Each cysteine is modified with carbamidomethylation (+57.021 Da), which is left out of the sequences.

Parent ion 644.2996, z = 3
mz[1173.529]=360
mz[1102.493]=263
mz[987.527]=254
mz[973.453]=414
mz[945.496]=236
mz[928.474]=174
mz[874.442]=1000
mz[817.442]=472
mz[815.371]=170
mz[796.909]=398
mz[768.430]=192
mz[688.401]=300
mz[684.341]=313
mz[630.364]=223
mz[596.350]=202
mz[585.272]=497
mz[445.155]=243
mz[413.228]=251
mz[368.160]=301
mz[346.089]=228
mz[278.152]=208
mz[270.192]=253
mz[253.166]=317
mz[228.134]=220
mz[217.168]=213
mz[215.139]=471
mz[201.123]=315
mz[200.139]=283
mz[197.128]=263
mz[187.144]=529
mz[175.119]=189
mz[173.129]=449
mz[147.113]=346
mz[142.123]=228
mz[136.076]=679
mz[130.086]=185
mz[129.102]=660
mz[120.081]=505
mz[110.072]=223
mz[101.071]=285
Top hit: LTVDDDVAEGTMVGDHTR (99%)
PTMs: none
Molecular formula: C78H127N23O32S
Calculated monoisotopic mass: 1929.8738 Da
Backbone bonds with an ion: 8 of 17
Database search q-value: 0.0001
Protein: Neurexin-3 (NRXN3, Q9Y4C0)
Interpreted peaks: 187.144 [a2]; 585.272 [y5]; 215.139 [b2]; 973.453 [y9]; 1173.529 [y11]; 684.341 [y6]; 197.128 [b2-H2O]; 1102.493 [y10]; 413.228 [y3]; 445.155 [int(VDDD)]; 346.089 [int(DDD)]; 110.072 [H immonium]; 175.119 [y1]
Probably co-isolated: LRPQTYDLQESNVQLK, 3+, precursor 644.68. Ions: 147.113 [y1]; 270.192 [b2]; 596.350 [b5]; 688.401 [y6]; 817.442 [y7]; 874.442 [b7]; 945.496 [y8]; 987.527 [b8]

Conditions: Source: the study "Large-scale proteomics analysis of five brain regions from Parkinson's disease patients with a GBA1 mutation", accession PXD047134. Sampled organism(s): Homo sapiens. Non-targeted proteomics of post-mortem brain tissue from Parkinson's disease patients with a GBA1 mutation, idiopathic Parkinson's disease patients and matched controls. The study asks how protein levels and pathways differ between these groups across five brain regions. Experimental condition: material: brain tissue; clinical group: control. The peptides come from proteins digested with trypsin. Instrument: Q Exactive HF (fragmentation by HCD).